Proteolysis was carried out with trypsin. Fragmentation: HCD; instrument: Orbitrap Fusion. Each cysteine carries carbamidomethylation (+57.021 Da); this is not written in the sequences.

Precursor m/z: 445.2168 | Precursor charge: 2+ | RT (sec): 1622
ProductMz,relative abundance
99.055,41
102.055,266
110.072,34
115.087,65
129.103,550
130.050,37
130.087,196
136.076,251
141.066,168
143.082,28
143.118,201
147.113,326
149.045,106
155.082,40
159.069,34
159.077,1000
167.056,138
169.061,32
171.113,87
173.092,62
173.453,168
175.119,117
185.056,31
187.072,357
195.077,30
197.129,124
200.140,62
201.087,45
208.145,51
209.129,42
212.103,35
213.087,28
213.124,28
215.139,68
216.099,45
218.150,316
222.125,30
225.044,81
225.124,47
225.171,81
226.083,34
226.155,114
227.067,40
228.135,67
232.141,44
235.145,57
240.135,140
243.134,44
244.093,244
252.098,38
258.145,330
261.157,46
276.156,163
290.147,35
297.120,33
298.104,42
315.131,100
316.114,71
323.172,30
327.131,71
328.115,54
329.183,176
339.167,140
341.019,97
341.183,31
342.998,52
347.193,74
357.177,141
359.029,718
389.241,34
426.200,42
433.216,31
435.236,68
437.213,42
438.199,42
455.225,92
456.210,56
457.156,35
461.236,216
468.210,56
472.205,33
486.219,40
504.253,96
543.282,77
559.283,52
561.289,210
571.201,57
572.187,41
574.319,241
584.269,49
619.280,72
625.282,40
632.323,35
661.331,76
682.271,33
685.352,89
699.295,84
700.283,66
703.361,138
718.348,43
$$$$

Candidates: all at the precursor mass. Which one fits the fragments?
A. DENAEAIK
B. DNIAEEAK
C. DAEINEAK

C, sequence DAEINEAK. Counting the matched b and y ions gives 1 for A, 3 for B and 8 for C.

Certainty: 0.99
Fragment ions: imm E (102.055); y1-H2O (129.103); y1-NH3 (130.087); y1 (147.113); a2 (159.077); b2-H2O (169.061); b2 (187.072); y2-H2O (200.140); y2 (218.150); int. NEA-H2O (297.120); b3-H2O (298.104); int. NEA (315.131); b3 (316.114); y3-H2O (329.183); int. EIN-H2O (339.167); y3 (347.193); int. EIN (357.177); y4 (461.236); int. EINE (486.219); y5 (574.319); y6-H2O (685.352); y6 (703.361)